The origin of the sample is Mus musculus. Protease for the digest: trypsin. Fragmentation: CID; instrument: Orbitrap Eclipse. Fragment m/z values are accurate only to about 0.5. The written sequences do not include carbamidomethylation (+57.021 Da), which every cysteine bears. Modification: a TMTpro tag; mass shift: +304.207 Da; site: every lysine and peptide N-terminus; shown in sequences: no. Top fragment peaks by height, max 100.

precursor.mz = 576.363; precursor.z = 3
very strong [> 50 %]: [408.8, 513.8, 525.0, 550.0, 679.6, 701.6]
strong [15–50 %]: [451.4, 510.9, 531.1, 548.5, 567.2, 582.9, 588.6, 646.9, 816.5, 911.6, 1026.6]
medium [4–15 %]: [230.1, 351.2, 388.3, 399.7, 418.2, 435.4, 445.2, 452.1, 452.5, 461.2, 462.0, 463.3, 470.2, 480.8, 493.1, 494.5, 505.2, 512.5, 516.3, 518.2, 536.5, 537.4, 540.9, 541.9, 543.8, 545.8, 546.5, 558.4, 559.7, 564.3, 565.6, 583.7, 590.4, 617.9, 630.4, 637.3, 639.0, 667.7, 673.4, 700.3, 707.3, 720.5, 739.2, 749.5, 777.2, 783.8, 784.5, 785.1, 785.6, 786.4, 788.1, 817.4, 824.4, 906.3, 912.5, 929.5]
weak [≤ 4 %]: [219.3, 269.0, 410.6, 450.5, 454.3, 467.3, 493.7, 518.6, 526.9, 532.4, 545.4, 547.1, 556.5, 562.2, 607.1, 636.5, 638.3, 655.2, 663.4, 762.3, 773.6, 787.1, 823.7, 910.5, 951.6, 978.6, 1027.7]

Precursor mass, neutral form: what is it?
Result 1726.067 Da; calc: (m/z − 1.00728) × 3.

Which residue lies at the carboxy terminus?
Arginine (R)

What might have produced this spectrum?
LIGLPIHMLFLR
Assignment confidence: very high
Runners-up: none close

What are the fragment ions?
408.8: y6++
418.2: b1+ or y3-NH3+
435.4: y3+
513.8: y8++
525.0: b7++
548.5: y4+
588.6: b3+
590.4: b8++
646.9: b9++ or y11-NH3++
679.6: y5+
701.6: b4+
816.5: y6+
817.4: y6+ isotope
911.6: b6+
912.5: b6+ isotope
929.5: y7+
1026.6: y8+
1027.7: y8+ isotope

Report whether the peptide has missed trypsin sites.
Count: 0.

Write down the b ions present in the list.
b3, b4, b6, b7 and b8.

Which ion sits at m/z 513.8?
It is y8++ at m/z 513.8: the last 8 residues (PIHMLFLR), charge 2+.